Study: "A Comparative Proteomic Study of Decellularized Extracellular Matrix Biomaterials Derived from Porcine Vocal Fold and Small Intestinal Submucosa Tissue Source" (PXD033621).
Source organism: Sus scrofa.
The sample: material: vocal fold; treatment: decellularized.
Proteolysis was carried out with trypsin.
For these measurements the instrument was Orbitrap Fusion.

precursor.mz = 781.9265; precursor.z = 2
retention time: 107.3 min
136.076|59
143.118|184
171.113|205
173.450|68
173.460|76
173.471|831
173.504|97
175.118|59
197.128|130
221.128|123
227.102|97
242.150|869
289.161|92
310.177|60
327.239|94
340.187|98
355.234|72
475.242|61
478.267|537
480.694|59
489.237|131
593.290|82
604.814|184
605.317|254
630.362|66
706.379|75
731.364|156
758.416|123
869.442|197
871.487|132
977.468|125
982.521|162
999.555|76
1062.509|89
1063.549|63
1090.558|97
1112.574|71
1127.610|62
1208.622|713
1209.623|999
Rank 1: GIALPELYLDPAYK
Conf.: 99%
Close rivals: none in contention
Formula: C75H115N15O21 | Error: -0.5 ppm | Matched intensity: 68% | Bond coverage: 9 of 13 | Precursor neutral mass: 1561.838 Da | Order taken from the database: G1-I2, P5-E6, P11-A12, Y13-K14
Peak assignments: 310.177 (y2) | 478.267 (y4) | 593.290 (y5) | 706.379 (y6) | 869.442 (y7) | 982.521 (y8) | 1208.622 (y10) | 604.814 (y10^2) | 171.113 (b2) | 242.150 (b3) | 355.234 (b4) | 143.118 (a2) | 327.239 (a4) | 227.102 (int(PE)) | 340.187 (int(LPE)) | 489.237 (int(YLDP)) | 731.364 (int(PELYLD)) | 136.076 (Y immonium) | 605.317 (y10^2 M+1) | 1209.623 (y10 M+1)